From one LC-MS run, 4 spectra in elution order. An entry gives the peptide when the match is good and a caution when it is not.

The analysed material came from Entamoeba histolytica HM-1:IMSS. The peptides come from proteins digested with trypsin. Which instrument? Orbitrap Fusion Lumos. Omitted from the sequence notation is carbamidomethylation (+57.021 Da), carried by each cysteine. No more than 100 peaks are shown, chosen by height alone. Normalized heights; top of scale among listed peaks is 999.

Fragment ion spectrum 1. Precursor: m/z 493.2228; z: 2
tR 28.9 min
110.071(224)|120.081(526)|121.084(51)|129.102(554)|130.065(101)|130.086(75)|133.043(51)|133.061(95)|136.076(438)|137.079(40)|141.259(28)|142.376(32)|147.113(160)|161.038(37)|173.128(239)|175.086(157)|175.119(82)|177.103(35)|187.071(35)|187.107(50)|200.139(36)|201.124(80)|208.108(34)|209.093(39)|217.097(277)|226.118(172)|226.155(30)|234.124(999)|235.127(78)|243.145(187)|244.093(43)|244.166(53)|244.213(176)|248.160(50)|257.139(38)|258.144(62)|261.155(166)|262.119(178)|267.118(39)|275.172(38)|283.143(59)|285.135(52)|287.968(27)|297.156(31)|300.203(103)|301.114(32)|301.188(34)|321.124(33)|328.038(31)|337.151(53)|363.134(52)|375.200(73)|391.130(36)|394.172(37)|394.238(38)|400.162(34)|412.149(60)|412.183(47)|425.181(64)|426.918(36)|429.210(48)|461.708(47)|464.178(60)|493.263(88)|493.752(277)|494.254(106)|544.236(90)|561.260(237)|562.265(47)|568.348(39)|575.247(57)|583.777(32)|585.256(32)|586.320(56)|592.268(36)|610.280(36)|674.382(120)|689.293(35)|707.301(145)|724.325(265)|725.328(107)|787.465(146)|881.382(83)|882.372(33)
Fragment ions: 133.061: y1, 261.155: y2, 375.200: y3, 561.260: y5, 724.325: y6, 262.119: b2, 425.181: b3, 243.145: y2-H2O, 544.236: y5-NH3, 707.301: y6-NH3, 234.124: a2, 187.071: int(GE), 244.093: int(EN), 301.114: int(GEN), 429.210: int(GENK), 464.178: int(YGEN), 120.081: F immonium, 136.076: Y immonium, 121.084: F immonium isotope, 137.079: Y immonium isotope, 235.127: a2 isotope, 562.265: y5 isotope, 725.328: y6 isotope
Leading candidate: NFYGENKN 0.50
Neutral mass: 984.431 Da

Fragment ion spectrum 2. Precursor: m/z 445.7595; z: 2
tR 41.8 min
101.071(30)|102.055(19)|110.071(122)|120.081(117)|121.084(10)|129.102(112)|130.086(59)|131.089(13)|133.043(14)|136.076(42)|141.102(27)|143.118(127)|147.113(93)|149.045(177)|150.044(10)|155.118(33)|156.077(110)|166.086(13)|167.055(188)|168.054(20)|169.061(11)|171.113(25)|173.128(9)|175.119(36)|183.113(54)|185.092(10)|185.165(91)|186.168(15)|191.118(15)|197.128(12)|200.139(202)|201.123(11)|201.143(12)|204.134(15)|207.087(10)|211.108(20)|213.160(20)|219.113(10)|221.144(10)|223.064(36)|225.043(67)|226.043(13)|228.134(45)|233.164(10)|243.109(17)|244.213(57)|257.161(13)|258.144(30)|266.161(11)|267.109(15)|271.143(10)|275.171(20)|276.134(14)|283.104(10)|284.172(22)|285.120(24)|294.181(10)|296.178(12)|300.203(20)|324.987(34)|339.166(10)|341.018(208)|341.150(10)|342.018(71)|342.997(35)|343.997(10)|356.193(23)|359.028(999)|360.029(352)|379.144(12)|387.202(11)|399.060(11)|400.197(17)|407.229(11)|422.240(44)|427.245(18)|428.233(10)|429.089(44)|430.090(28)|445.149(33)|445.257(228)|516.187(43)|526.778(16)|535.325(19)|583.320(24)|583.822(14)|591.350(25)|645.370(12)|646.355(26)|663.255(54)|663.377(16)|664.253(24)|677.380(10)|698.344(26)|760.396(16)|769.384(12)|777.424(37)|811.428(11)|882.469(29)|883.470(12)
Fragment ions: 147.113: y1, 275.171: y2, 422.240: y3, 535.325: y4, 663.377: y5, 777.424: y6, 228.134: b2, 356.193: b3, 129.102: y1-H2O, 130.086: y1-NH3, 257.161: y2-H2O, 258.144: y2-NH3, 646.355: y5-NH3, 760.396: y6-NH3, 211.108: b2-NH3, 339.166: b3-NH3, 200.139: a2, 101.071: Q immonium, 120.081: F immonium, 121.084: F immonium isotope, 131.089: y1-NH3 isotope, 201.143: a2 isotope
Leading candidate: LNQIFQK 0.98
Modifications: none
Calculated mass: 889.5022 Da
Error: +2.6 ppm
Bond coverage: 6 of 6
Neutral mass: 889.504 Da
Residues whose order the peaks leave open: none

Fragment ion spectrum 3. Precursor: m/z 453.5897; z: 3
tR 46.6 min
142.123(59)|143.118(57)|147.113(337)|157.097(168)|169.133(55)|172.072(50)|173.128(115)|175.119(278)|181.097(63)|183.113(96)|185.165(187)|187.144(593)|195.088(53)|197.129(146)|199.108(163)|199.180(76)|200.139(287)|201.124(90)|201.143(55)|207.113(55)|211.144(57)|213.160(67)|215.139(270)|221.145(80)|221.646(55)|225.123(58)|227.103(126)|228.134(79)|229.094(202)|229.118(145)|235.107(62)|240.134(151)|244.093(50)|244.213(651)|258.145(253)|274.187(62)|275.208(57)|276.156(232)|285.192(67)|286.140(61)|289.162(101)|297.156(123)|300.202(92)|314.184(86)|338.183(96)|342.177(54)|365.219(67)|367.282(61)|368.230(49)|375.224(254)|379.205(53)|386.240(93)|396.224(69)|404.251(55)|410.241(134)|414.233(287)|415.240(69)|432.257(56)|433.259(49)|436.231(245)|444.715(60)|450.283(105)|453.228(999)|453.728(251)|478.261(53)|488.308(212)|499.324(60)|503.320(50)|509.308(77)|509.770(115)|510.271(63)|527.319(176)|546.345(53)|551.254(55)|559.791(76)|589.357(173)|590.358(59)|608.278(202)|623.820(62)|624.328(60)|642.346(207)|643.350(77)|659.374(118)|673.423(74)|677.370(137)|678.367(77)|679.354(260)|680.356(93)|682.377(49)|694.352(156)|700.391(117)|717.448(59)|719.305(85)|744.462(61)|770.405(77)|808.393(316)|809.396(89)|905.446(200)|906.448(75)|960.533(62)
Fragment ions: 147.113: y1, 276.156: y2, 375.224: y3, 488.308: y4, 589.357: y5, 285.192: b3, 414.233: b4, 527.319: b5, 642.346: b6, 770.405: b7, 436.231: b8++, 258.145: y2-H2O, 700.391: y6-NH3, 396.224: b4-H2O, 199.108: b4-NH3++, 509.308: b5-H2O, 386.240: a4, 499.324: a5, 286.140: int(GVE), 415.240: b4 isotope, 590.358: y5 isotope, 643.350: b6 isotope
Leading candidate: KGVELDQTLVEK 0.90
Modifications: none
Calculated mass: 1357.7453 Da
Error: +1.5 ppm
Bond coverage: 9 of 11
Neutral mass: 1357.747 Da
Residues whose order the peaks leave open: K1-V3
Likely also present: GGNILPENDFKR (3+), giving 175.119: y1, 229.094: b3, 342.177: b4, 450.283: y3, 679.354: y5, 808.393: y6, 905.446: y7

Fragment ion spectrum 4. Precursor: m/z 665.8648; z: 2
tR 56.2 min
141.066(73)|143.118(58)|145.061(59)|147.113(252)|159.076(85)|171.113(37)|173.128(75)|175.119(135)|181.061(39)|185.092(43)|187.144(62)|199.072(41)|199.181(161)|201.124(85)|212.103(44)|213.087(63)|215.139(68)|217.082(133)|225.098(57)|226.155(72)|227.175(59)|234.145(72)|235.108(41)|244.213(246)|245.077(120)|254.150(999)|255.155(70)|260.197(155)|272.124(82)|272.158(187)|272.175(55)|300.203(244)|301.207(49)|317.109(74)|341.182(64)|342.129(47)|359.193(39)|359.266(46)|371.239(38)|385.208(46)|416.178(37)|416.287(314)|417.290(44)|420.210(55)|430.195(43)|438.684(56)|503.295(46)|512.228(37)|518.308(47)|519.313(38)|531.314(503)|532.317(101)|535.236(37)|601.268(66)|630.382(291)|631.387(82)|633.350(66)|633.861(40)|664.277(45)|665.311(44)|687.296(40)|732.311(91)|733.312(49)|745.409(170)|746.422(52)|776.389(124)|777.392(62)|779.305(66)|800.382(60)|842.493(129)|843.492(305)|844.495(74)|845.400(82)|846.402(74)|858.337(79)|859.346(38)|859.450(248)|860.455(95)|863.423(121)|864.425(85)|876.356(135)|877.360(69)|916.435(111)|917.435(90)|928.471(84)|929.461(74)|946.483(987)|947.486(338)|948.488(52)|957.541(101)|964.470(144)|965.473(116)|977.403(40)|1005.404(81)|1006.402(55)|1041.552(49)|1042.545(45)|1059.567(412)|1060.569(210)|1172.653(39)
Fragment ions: none made
Leading candidate: no confident match
Neutral mass: 1329.715 Da
A peptide near this m/z would explain some peaks: M[Oxidation]NHLGYIAITSGSENITR (3+), giving 175.119: y1, 503.295: y4, 512.228: b4, 732.311: b6, 776.389: y7, 845.400: b7, 863.423: y8, 916.435: b8, 964.470: y9